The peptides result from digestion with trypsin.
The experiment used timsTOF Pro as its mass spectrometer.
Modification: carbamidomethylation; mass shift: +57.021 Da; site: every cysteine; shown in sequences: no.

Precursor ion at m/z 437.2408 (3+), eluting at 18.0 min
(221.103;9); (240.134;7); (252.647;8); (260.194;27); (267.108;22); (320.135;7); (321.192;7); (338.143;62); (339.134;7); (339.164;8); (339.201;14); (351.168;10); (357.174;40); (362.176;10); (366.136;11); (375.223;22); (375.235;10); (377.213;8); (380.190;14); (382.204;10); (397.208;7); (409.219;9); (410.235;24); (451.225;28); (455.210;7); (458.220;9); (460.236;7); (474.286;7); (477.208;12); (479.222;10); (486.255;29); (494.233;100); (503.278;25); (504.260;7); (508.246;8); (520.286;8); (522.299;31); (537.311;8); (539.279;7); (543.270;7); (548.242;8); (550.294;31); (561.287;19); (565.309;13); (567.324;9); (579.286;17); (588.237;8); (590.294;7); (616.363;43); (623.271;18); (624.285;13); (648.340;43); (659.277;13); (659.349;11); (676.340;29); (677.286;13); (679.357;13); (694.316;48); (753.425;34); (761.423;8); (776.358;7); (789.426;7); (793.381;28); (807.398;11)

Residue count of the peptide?
It contains 11 residues.

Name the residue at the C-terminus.
That is lysine (K).

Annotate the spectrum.
y2 +LK at 260.194, y3 +D at 375.223, y4 +Q at 503.278, y5 +L at 616.363, y6 +H at 753.425, y6^2 at 377.213, y4-NH3 at 486.255, b2-H2O at 240.134, b3-H2O at 339.201, b4-H2O at 410.235, b5-H2O at 539.279, b6-H2O at 676.340, b6-NH3^2 at 339.164, b7-H2O at 789.426, internal-AEH-H2O at 320.135, internal-AEH at 338.143, internal-LQD at 357.174, internal-EHL at 380.190, internal-AEHL at 451.225, internal-HLQD at 494.233, internal-EHLQ at 508.246

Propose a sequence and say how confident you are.
EKVAEHLQDLK (99%)